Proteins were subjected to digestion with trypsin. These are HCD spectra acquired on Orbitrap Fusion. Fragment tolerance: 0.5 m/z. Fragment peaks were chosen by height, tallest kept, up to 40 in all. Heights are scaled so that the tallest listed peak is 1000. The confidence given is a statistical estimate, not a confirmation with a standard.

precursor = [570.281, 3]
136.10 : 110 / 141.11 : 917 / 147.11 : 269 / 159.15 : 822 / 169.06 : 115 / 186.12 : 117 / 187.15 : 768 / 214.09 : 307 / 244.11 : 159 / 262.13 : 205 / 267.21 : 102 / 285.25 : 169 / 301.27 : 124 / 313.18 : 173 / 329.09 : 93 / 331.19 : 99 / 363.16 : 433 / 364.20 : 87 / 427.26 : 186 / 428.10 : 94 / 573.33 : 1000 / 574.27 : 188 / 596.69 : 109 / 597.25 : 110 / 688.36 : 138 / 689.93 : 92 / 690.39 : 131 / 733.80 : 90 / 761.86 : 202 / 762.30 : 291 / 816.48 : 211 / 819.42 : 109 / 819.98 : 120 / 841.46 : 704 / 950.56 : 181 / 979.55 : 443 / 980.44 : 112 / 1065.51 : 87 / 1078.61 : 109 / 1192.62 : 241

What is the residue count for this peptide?
16 residues in total.

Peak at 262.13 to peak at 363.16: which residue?
The match is threonine (T): gap 101.03, residue mass 101.05.

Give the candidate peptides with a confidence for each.
ADGSSVNVYKDPITDK (99%)

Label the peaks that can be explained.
{"y5+": 573.33, "a2+": 159.15, "b2+": 187.15, "y8+": 979.55, "y3+": 363.16, "y14++": 762.30, "y1+": 147.11, "y10+": 1192.62, "y7+": 816.48, "y2+": 262.13, "y5+ isotope": 574.27, "b4-H2O+": 313.18, "b3+": 244.11, "y6+": 688.36, "b2-H2O+": 169.06, "y8+ isotope": 980.44, "Imm-Y": 136.10, "y10++": 597.25, "y9+": 1078.61, "y15++": 819.42, "b4+": 331.19, "y12++": 689.93, "y13++": 733.80, "y3+ isotope": 364.20}

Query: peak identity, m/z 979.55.
It is y8+ at m/z 979.55: the last 8 residues (YKDPITDK), charge 1+.

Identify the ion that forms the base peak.
Peak m/z 573.33 -> y5+: the last 5 residues (PITDK), charge 1+.

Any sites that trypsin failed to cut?
Missed sites: 1, after K10.

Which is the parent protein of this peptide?
Nicotinamide phosphoribosyltransferase (AB1Y20_012636, A0AB34IL64), residues 406 to 421.